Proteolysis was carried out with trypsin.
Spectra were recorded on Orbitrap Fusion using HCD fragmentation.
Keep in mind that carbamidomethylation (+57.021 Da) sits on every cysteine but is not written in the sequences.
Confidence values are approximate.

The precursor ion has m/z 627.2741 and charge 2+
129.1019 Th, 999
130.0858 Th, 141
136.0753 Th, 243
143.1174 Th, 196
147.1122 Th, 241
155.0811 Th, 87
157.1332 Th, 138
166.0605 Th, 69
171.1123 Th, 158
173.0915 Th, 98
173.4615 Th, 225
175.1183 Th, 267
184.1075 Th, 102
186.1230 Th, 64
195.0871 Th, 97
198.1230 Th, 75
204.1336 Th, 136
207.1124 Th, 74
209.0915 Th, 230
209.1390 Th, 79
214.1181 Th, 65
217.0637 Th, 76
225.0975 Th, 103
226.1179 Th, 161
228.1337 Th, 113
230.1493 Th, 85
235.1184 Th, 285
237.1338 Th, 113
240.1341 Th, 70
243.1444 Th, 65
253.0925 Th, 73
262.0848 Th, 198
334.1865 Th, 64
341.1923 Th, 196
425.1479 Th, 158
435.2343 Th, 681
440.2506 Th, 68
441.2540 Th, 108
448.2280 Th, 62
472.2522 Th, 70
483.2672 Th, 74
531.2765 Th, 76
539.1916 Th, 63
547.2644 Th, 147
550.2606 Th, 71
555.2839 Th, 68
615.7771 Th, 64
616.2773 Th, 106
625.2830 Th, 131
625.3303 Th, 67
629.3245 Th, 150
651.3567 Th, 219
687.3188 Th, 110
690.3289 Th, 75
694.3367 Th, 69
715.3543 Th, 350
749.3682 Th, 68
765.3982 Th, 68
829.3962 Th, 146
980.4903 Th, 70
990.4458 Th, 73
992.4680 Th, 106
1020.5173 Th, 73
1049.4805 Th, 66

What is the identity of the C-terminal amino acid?
R, that is, arginine.

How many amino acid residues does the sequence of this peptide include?
Length: 10 residues.

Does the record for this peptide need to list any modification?
Yes, this peptide carries oxidation on M1 and oxidation on M9.

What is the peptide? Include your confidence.
M[Oxidation]NYNPAPQM[Oxidation]R
Match probability: 99%

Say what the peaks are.
mz,ion
715.35,y6
175.12,y1
136.08,Imm-Y
651.36,y6-CH4SO
262.08,b2
425.15,b3
547.26,y4
829.40,y7
992.47,y8
483.27,y4-CH4SO
765.40,y7-CH4SO
539.19,b4

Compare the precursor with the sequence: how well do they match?
The error is +0.6 ppm, given a calculated m/z of 627.2737.

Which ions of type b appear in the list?
b2, b3 and b4.